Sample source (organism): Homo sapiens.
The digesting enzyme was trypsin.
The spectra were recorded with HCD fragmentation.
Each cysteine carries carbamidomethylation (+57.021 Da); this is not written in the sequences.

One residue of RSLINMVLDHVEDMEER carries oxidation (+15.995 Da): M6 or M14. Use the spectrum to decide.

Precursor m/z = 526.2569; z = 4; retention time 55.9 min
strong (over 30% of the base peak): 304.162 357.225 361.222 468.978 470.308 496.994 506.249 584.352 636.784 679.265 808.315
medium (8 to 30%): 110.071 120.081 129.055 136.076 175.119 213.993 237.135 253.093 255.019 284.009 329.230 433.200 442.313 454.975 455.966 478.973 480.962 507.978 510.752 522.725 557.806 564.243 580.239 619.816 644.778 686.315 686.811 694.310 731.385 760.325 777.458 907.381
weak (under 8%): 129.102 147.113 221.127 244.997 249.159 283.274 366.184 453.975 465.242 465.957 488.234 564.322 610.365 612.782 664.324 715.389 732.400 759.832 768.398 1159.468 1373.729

y_10(2+) at 636.784, y_5 at 679.265 and y_6 at 808.315 will fit M6 but will not fit M14. Result: site M6, RSLINM[+15.9949]VLDHVEDMEER.

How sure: confident, 99%
Fragment annotation: H immonium (110.071); y_1 (175.119); int(HV) (237.135); int(DH) (253.093); y_2 (304.162); a_3 (329.230); b_3 (357.225); y_3 (433.200); a_4 (442.313); b_4 (470.308); y_8(2+) (522.725); y_4 (564.243); y_9(2+) (580.239); b_5 (584.352); y_10(2+) (636.784); y_5 (679.265); y_11(2+) (686.315); b_6 (731.385); y_12(2+) (759.832); y_6 (808.315); y_7 (907.381); y_9 (1159.468)